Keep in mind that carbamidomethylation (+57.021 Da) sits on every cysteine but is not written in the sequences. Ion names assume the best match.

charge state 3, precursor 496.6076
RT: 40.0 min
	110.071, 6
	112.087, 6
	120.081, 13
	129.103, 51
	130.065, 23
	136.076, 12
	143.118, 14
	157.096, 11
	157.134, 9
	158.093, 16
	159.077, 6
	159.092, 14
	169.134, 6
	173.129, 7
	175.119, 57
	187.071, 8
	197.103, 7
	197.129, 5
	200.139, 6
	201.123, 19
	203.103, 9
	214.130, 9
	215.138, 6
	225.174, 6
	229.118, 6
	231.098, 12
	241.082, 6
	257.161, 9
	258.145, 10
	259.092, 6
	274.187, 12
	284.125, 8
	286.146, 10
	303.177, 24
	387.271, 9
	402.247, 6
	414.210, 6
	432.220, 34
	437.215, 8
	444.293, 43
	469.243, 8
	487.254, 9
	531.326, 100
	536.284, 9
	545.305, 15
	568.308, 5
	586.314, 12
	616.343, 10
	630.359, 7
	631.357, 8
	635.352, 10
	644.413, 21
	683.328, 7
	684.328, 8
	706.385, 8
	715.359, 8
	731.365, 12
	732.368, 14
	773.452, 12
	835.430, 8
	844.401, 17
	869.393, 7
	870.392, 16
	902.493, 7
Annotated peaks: 175.119 y1 +R; 274.187 y2 +V; 387.271 y3 +L; 444.293 y4 +G; 531.326 y5 +S; 644.413 y6 +I; 773.452 y7 +E; 902.493 y8 +E; 200.139 b2 +AK; 257.161 b3 +G; 487.254 b5 +ET; 586.314 b6 +V; 715.359 b7 +E; 844.401 b8 +E; 158.093 y1-17; 120.081 b3-18(2+); 469.243 b5-18; 568.308 b6-18; 159.077 internal GE-28; 173.129 internal TV-28; 187.071 internal GE; 201.123 internal TV; 203.103 internal ET-28; 229.118 internal VE; 231.098 internal ET; 241.082 internal EE-18; 258.145 internal ISG; 259.092 internal EE; 112.087 imm(R-17)
Top candidate: AKGETVEEISGLVR (confidence 98%)
Chemical formula: C63H110N18O23
Calculated mass: 1486.7991 Da
Intensity explained: 53%
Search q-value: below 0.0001
Observed mass: 1486.801 Da
Stretches of unproven order: A1-K2, E4-T5
Likely interfering peptide: GRPADWADAIEAGR, charge 3, m/z 495.58; its peaks: 214.130 b2; 303.177 y3; 432.220 y4; 545.305 y5; 616.343 y6; 683.328 b6; 731.365 y7; 869.393 b8

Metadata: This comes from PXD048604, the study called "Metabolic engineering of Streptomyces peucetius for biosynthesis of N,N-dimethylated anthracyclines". The sample is from Streptomyces peucetius subsp. caesius. Proteins were subjected to digestion with trypsin. Peptides were fragmented with HCD and the spectra were recorded on Q Exactive HF.